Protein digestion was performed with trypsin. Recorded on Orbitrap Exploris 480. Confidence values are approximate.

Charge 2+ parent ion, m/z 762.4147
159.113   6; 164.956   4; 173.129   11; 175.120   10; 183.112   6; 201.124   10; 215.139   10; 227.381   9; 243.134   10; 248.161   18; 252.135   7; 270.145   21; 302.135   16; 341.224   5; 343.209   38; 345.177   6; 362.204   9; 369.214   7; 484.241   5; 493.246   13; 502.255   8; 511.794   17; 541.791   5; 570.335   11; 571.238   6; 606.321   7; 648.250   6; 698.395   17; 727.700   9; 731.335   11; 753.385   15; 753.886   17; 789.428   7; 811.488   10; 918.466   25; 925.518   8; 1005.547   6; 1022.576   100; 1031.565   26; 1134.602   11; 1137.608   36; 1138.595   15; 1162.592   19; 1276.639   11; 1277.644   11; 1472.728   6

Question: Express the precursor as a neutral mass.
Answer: Multiplying (m/z − 1.00728) by 2 gives a neutral mass of 1522.815 Da.

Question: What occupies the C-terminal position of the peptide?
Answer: That is arginine (R).

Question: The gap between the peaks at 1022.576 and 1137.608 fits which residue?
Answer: The peaks are 115.032 apart, matching aspartate (D) with residue mass 115.027.

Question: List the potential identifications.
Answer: LSSVDPNLQNIPAR
Chance of being right: 0.99

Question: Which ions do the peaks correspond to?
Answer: y1 175.120; y3 343.209; y5 570.335; y6 698.395; y7 811.488; y8 925.518; y9 1022.576; y9^2+ 511.794; y10 1137.608; b2 201.124; b5 502.255; y9-NH3 1005.547; b2-H2O 183.112; b3-H2O 270.145; b4-H2O 369.214; b5-H2O 484.241; a2 173.129; int SVD 302.135

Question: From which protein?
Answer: DNA polymerase I (polA, P59199), residues 616 to 629.

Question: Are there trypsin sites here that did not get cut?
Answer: No.